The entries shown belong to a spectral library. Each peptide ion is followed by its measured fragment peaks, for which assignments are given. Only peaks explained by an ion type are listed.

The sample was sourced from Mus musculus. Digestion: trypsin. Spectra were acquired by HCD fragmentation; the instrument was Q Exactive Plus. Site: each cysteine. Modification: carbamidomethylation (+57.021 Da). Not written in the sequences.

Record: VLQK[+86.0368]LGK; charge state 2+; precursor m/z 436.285
129.103 (I=18.71) (y1-H2O)
130.087 (I=8.49) (y1-NH3)
147.113 (I=14.77) (y1)
185.165 (I=100.00) (a2)
186.124 (I=9.29) (y2-H2O)
187.109 (I=2.48) (y2-NH3)
204.135 (I=51.07) (y2)
213.160 (I=16.89) (b2)
242.150 (I=10.01) (internal LQ)
300.229 (I=14.97) (internal K[+86.0368]L-CO)
315.203 (I=6.78) (internal QK[+86.0368]-CO)
317.219 (I=43.38) (y3)
328.226 (I=4.92) (internal K[+86.0368]L)
341.220 (I=2.70) (b3)
343.198 (I=29.32) (internal QK[+86.0368])
385.246 (I=4.74) (internal K[+86.0368]LG)
386.752 (I=2.37) (y6++)
456.283 (I=44.26) (internal LQK[+86.0368])
531.352 (I=45.07) (y4)
569.371 (I=2.81) (internal LQK[+86.0368]L)
642.387 (I=56.59) (y5-NH3)
659.411 (I=37.94) (y5)
772.496 (I=34.94) (y6)
Reliability: very likely, 90%